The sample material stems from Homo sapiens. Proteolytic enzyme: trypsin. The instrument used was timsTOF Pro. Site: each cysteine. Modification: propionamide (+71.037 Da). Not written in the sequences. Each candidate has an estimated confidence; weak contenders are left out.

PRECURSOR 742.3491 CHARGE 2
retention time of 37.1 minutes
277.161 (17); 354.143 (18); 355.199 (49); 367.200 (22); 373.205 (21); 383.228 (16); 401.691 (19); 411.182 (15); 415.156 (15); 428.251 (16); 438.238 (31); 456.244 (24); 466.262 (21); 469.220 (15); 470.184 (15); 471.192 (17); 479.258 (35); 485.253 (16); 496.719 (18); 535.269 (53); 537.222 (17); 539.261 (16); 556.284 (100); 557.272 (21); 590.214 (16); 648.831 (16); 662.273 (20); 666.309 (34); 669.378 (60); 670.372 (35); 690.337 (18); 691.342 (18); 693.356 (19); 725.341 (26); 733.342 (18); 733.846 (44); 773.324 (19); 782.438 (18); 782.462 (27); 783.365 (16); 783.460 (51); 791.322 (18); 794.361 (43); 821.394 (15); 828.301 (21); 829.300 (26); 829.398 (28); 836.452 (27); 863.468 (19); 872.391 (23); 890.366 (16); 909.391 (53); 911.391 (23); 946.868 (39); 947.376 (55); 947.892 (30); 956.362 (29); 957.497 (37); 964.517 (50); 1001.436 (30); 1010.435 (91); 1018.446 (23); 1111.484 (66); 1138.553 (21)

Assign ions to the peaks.
- b_4-18, 355.199
- b_4, 373.205
- b_5-18, 456.244
- y_8-18^2+, 496.719
- y_4, 535.269
- y_5, 666.309
- b_7, 690.337
- precursor-18^2+, 733.342
- precursor-17^2+, 733.846
- y_6, 794.361
- y_7, 909.391
- y_8, 1010.435
- b_10-18, 1018.446
- y_9, 1111.484

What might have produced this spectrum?
TGTLTTN[+0.9840]QMSVCR
Reliability: 0.99
Also possible: none

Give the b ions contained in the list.
b4 and b7.